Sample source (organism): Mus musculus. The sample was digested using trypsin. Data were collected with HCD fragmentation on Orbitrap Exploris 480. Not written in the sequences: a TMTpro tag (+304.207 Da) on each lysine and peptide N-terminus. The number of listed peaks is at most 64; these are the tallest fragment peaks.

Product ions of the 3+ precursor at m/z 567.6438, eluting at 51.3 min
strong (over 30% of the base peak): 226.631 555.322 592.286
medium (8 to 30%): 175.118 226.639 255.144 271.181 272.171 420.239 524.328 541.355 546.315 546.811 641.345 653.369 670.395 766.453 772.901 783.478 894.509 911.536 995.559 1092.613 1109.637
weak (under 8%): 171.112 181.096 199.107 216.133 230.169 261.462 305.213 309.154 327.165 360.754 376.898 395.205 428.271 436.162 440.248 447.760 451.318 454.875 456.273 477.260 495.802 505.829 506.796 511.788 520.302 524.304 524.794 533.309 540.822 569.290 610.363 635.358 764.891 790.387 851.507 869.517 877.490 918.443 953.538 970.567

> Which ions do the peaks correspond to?
y1 +R at 175.118, y2 +P at 272.171, y3 +R at 428.271, y4 +L at 541.355, y4²⁺ at 271.181, y5 +E at 670.395, y6 +I at 783.478, y7 +Q at 911.536, y7²⁺ at 456.273, y8²⁺ +T at 506.796, y9 +P at 1109.637, y9²⁺ at 555.322, y11²⁺ +GD at 641.345, b1 +D at 420.239, b2 +G at 477.260, b3 +D at 592.286, b5 +PT at 790.387, b6 +Q at 918.443, y2-NH3 at 255.144, y4-NH3 at 524.328, y5-NH3 at 653.369, y6-NH3 at 766.453, y7-NH3 at 894.509, y7-NH3²⁺ at 447.760, y8-NH3 at 995.559, y9-NH3 at 1092.613, y9-H2O²⁺ at 546.315, y9-NH3²⁺ at 546.811, internal PT-CO at 171.112, internal PT-H2O at 181.096, internal PT at 199.107, internal PTQ-H2O at 309.154, internal PTQ at 327.165, internal PTQI at 440.248, internal PTQIE at 569.290, cleaved tag at 305.213

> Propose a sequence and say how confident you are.
DGDPTQIELRPR
Conf.: almost certain

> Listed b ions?
b1, b2, b3, b5 and b6.

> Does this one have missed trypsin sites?
Zero missed sites.

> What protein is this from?
Voltage-dependent L-type calcium channel subunit alpha-1S (Cacna1s, Q02789), residues 977 to 988.

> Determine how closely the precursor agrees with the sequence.
The error is -4.8 ppm, given a calculated m/z of 567.6465.